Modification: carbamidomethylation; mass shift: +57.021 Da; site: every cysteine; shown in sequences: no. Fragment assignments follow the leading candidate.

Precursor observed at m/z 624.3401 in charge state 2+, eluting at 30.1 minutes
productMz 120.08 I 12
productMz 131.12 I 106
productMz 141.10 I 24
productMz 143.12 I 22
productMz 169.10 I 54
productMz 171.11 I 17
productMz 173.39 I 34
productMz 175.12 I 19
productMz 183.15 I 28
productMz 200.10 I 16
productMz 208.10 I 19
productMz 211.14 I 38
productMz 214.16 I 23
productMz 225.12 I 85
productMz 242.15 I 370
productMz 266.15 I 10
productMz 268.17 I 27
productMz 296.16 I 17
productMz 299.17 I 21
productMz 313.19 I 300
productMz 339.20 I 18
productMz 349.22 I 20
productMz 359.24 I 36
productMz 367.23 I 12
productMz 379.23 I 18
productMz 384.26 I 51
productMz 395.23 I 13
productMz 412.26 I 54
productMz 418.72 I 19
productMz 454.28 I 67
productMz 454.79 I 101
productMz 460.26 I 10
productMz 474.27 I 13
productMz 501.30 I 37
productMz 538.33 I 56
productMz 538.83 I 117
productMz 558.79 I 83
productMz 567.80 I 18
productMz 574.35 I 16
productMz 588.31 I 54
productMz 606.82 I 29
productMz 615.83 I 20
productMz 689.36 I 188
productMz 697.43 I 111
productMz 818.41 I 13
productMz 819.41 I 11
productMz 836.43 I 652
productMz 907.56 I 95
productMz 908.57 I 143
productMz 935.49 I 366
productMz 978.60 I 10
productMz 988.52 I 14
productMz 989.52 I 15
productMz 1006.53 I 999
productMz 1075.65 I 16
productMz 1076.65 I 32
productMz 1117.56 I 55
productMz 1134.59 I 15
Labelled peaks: 1006.53: y9; 836.43: y7; 242.15: b2; 935.49: y8; 313.19: b3; 689.36: y6; 225.12: b2-NH3; 558.79: y10-H2O++; 1117.56: y10-NH3; 588.31: y5; 412.26: b4; 384.26: a4; 359.24: y3; 214.16: a2; 143.12: internal AV-CO; 299.17: internal QAV; 615.83: p-NH3++; 418.72: y7++; 175.12: y1; 567.80: y10++; 171.11: internal AV; 296.16: b3-NH3; 200.10: internal QA; 1134.59: y10; 989.52: y9-H2O iso1; 988.52: y9-H2O; 395.23: b4-NH3; 818.41: y7-H2O; 474.27: y4; 120.08: immonium F; 819.41: y7-NH3
Peptide: LQAVFTNDLAR (0.99)
Precursor error: -1.1 ppm
Matched intensity: 74%
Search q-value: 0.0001
From protein: aminomethyltransferase (gcvT, A0A0D8FXL8)
Protein positions: 67-77
Precursor neutral mass: 1246.666 Da
Order not shown by the fragments: L9-A10

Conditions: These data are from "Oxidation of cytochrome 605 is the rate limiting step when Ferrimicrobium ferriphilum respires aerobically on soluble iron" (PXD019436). The material is from Ferrimicrobium acidiphilum DSM 19497. Protein digestion was performed with trypsin. Fragmentation was carried out by HCD, with Orbitrap Fusion as the instrument.